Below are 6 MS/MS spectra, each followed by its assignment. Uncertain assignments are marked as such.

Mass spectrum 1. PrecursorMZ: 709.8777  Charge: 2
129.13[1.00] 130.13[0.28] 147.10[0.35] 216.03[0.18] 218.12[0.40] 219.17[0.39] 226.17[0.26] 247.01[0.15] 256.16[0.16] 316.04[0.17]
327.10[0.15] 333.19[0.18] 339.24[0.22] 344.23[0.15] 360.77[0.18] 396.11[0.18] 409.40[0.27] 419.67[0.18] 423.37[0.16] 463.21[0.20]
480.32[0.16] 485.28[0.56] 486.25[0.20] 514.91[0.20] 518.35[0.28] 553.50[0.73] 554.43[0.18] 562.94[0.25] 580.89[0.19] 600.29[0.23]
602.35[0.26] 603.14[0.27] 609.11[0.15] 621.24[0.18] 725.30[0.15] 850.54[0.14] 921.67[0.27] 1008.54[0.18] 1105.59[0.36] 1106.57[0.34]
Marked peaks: -
Proposed peptide: no confident match

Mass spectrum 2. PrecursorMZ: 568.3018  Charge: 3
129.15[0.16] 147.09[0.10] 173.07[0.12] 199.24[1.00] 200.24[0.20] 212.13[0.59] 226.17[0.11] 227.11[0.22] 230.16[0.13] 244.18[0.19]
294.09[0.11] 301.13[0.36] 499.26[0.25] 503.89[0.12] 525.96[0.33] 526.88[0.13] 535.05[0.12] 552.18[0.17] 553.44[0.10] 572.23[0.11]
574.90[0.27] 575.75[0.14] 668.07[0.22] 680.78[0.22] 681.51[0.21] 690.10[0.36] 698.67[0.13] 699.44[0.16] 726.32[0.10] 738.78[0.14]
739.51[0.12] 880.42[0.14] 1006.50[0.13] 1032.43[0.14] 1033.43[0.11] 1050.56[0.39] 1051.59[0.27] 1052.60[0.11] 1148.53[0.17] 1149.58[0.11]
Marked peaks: -
Proposed peptide: none found

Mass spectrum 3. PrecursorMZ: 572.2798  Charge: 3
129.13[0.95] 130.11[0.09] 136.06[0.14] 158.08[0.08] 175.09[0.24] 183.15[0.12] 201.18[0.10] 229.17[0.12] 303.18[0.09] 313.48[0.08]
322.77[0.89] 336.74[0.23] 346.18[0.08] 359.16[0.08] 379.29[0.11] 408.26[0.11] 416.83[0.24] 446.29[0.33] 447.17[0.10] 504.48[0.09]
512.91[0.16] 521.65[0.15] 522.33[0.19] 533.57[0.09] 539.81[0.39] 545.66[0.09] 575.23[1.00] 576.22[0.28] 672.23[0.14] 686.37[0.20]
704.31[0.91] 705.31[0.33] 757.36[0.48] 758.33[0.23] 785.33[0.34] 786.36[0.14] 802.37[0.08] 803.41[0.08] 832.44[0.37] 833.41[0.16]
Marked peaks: 136.06 imm. Y, 158.08 y1-NH3+, 175.09 y1+, 229.17 y2-NH3+, 303.18 b2-NH3+, 336.74 b6-H3PO4++, 359.16 y3+, 416.83 y7++, 446.29 y4+, 447.17 y4+ 13C, 512.91 y9-H2O++, 521.65 b9-H3PO4++ or y9++, 539.81 precursor-H3PO4+++, 575.23 y5+ or b5-H3PO4+, 672.23 b6-H3PO4+, 686.37 y6-H2O+ or b12-H3PO4++, 704.31 y6+, 705.31 y6+ 13C, 785.33 b7-H3PO4+, 786.36 b7-H3PO4+ 13C, 832.44 y7+, 833.41 y7+ 13C
Proposed peptide: YREGS[Phospho]PLKEESLAR
Certainty: confident
Also possible: -
Calculated monoisotopic mass: 1713.8087 Da

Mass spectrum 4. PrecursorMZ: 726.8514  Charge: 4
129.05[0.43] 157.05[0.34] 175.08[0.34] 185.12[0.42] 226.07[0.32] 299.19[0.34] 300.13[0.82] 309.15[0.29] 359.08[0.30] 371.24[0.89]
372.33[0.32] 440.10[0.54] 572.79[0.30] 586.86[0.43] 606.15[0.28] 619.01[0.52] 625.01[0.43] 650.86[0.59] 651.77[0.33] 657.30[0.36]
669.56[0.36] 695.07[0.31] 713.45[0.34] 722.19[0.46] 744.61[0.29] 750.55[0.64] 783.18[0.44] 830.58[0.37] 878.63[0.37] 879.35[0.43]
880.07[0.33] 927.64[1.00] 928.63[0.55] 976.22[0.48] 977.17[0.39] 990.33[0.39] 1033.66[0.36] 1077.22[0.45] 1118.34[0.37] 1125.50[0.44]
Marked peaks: 157.05 a2+ or y1-H2O+, 175.08 y1+, 185.12 b2+, 300.13 b3+, 371.24 y3+, 372.33 y3+ 13C, 586.86 y16+++, 722.19 precursor-H2O++++, 783.18 b17++ or y23+++, 830.58 y16-H3PO4++ or y15++, 879.35 y16++, 1033.66 b22++, 1077.22 b23++, 1125.50 y22++
Proposed peptide: LADVSAPSGGPPPPHSPYSGPPSRGS[Phospho]PVR with an M+1 precursor
Certainty: doubtful
Also possible: LADVSAPSGGPPPPHSPYS[Phospho]GPPSRGSPVR with an M+1 precursor [doubtful]; LADVSAPSGGPPPPHS[Phospho]PYSGPPSRGSPVR with an M+1 precursor [doubtful]; LADVSAPSGGPPPPHSPYSGPPS[Phospho]RGSPVR with an M+1 precursor [doubtful]
The peaks do not settle the modification site.

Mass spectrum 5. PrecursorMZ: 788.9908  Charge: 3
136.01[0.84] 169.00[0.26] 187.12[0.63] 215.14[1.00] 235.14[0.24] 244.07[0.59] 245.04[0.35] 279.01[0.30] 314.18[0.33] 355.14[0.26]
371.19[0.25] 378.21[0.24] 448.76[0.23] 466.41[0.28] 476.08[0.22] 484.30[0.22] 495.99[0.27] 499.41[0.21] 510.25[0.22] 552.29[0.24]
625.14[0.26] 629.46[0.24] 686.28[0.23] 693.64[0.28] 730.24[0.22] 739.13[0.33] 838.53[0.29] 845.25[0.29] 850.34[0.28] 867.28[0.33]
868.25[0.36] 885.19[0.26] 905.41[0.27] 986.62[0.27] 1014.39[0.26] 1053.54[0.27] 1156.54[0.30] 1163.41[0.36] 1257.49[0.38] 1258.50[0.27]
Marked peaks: 136.01 imm. Y, 187.12 a2+, 215.14 b2+, 244.07 y2+, 314.18 b3+, 355.14 y3-H2O+, 510.25 y4+, 629.46 y11++, 739.13 y6+, 838.53 y15-H3PO4++, 850.34 y7-NH3+, 867.28 y7+, 1053.54 y9+, 1156.54 y10+, 1257.49 y11+, 1258.50 y11+ 13C
Proposed peptide: VDVYDEGS[Phospho]YTCSVQTQHEPK
Certainty: leaning
Also possible: VDVY[Phospho]DEGSYTCSVQTQHEPK [doubtful]
The peaks do not settle the modification site.

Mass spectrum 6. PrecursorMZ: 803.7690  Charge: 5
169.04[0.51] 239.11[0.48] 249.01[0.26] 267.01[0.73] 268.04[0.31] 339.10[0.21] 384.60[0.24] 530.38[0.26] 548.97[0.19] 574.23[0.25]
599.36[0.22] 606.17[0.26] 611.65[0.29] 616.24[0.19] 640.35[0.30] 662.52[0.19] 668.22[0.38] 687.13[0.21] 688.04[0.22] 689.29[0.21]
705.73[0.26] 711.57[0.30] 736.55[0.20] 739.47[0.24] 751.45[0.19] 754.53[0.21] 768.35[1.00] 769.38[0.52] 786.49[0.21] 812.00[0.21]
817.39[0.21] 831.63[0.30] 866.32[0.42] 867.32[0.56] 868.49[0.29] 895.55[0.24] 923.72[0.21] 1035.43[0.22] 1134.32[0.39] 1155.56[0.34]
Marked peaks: -
Proposed peptide: no confident match

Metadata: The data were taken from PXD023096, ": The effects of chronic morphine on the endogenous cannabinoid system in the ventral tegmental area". organism=Rattus norvegicus. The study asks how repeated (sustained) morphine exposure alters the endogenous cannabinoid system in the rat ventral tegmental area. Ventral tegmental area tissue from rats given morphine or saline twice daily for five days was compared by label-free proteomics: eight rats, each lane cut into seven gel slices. Data acquired on Orbitrap Fusion Lumos. Low-resolution MS/MS; allow 0.5 m/z on fragment masses.